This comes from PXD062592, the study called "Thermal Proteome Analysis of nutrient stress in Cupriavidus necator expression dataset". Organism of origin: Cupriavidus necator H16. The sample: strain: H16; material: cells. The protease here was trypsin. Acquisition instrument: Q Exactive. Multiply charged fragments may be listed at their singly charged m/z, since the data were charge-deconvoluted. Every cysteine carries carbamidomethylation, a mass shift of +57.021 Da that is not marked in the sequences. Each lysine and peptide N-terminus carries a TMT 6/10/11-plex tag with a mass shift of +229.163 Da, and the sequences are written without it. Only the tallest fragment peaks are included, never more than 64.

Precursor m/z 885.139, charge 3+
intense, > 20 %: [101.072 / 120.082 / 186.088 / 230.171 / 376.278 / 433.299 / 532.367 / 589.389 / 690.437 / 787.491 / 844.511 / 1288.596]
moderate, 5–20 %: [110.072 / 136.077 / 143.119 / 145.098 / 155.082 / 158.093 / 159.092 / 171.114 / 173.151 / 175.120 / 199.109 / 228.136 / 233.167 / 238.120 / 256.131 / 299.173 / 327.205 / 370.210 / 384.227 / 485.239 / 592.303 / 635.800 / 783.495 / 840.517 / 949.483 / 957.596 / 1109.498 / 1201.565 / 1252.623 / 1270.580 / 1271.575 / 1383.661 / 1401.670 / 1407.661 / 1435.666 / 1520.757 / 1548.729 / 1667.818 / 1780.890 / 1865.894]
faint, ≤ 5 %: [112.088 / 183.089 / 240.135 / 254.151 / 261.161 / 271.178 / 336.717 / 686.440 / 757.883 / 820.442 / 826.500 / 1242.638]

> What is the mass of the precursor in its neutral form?
Neutral mass: 2652.395 Da; formula: (m/z − 1.00728) × 3.

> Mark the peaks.
376.278 y1; 433.299 y2; 532.367 y3; 589.389 y4; 686.440 y5; 783.495 y6; 840.517 y7; 820.442 b6; 949.483 b7; 592.303 b9(2+); 1401.670 b11; 757.883 b12(2+); 1252.623 b10-H2O; 1383.661 b11-H2O; 254.151 int. PGV; 110.072 imm H; 120.082 imm F; 159.092 imm W; 230.171 intact tag

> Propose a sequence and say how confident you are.
VAFESGEPHSMILWGPPGVGK, 90%

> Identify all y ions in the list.
y1, y2, y3, y4, y5, y6 and y7.

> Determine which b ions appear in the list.
b6, b7, b9, b11 and b12.

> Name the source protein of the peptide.
Replication-associated recombination protein A (H16_A0763, Q0KDL0), residues 44 to 64.